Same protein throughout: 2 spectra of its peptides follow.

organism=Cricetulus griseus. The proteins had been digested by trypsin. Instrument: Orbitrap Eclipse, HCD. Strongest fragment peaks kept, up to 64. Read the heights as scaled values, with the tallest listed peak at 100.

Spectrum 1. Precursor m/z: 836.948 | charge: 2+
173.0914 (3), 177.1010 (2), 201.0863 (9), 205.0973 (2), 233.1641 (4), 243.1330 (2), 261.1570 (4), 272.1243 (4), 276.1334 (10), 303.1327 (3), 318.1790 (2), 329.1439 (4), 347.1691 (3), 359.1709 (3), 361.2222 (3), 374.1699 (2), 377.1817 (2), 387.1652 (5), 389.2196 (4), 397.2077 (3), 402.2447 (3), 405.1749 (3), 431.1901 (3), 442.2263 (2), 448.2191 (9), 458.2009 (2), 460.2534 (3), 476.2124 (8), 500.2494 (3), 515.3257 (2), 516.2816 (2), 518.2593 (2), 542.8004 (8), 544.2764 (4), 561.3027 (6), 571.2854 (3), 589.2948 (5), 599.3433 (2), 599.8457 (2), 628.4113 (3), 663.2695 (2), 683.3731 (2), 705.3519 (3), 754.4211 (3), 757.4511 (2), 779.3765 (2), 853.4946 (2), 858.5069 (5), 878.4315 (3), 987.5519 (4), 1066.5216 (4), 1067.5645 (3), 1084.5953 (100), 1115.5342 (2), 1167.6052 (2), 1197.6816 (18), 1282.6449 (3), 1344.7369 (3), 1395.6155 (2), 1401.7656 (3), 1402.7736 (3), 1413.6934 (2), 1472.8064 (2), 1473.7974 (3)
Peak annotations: 173.0914 = a2, 177.1010 = int GF-CO, 201.0863 = b2, 205.0973 = int GF, 233.1641 = int FL-CO, 243.1330 = int EL, 261.1570 = int FL, 272.1243 = b3, 276.1334 = int AGF, 318.1790 = int GFL, 329.1439 = b4, 389.2196 = int AGFL, 402.2447 = y3, 405.1749 = int EAGF, 448.2191 = a5, 458.2009 = b5-H2O, 476.2124 = b5, 515.3257 = y4, 542.8004 = y9++, 561.3027 = a6, 571.2854 = b6-H2O, 589.2948 = b6, 599.3433 = y10++, 599.8457 = y10++ isotope, 628.4113 = y5, 757.4511 = y6, 858.5069 = y7, 987.5519 = y8, 1067.5645 = y9-NH3, 1084.5953 = y9, 1197.6816 = y10, 1344.7369 = y11, 1401.7656 = y12, 1402.7736 = y12 isotope, 1472.8064 = y13, 1473.7974 = y13 isotope
Candidate: AEAGFLPETELLNLR
Conf.: very strong, 99%

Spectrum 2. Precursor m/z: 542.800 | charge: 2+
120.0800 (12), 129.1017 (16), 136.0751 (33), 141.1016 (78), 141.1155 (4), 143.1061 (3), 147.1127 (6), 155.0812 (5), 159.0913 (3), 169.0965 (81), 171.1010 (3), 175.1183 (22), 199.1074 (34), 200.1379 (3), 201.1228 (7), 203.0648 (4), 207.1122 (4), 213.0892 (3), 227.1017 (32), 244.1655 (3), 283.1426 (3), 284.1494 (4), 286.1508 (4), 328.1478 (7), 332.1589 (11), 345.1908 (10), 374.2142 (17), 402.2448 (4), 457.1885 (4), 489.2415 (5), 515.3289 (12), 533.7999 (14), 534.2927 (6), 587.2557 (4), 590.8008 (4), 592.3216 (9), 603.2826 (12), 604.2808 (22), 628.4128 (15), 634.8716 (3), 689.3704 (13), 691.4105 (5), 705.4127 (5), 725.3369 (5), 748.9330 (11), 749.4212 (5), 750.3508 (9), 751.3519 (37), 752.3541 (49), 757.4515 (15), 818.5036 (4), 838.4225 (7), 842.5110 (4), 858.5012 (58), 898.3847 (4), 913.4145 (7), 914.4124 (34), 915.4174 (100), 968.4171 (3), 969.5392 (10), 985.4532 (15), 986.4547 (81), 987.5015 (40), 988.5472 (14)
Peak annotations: 175.1183 = y1, 199.1074 = a2, 227.1017 = b2, 328.1478 = b3, 402.2448 = y3, 457.1885 = b4, 515.3289 = y4, 533.7999 = prec-H2O++, 534.2927 = prec-NH3++, 628.4128 = y5, 757.4515 = y6, 858.5012 = y7, 969.5392 = y8-H2O
Candidate: PETELLNLR
Conf.: very strong, 99%

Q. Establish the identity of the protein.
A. Transketolase (Tkt, G3GUU5).

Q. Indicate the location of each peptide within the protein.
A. AEAGFLPETELLNLR (87-101), PETELLNLR (93-101).

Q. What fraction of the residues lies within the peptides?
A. Of the 623 residues in the protein, the peptides cover 15, or 2%.